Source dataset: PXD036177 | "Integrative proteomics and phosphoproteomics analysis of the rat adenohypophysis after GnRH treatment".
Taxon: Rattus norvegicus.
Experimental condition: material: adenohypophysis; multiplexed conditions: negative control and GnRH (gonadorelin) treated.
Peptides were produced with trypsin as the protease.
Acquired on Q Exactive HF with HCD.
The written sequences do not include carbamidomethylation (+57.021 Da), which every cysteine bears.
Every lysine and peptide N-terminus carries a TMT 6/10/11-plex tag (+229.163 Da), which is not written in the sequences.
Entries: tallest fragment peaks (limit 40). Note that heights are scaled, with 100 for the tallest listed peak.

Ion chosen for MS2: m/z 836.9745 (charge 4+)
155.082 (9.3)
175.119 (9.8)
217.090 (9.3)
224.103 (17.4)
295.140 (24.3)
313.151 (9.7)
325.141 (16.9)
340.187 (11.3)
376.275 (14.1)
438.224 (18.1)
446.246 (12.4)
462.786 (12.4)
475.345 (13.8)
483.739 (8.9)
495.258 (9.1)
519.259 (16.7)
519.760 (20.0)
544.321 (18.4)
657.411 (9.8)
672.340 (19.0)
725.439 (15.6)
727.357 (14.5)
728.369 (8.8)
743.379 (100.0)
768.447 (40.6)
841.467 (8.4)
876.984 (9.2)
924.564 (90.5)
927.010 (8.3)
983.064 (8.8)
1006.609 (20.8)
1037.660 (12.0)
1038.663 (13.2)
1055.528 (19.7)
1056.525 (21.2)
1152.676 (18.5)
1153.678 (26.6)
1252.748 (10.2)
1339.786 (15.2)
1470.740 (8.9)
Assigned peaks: 175.119 -> y1, 725.439 -> y7, 768.447 -> b6, 841.467 -> y17²⁺, 876.984 -> y18²⁺, 983.064 -> y20²⁺, 1006.609 -> y10
Peptide candidates:
1) VEGGPVPLESSVLVAIEPAGSVPALGVTPPVR + a sodium ion in place of a proton (+21.982 Da) (site open) - 40%
Precursor neutral mass: 3343.869 Da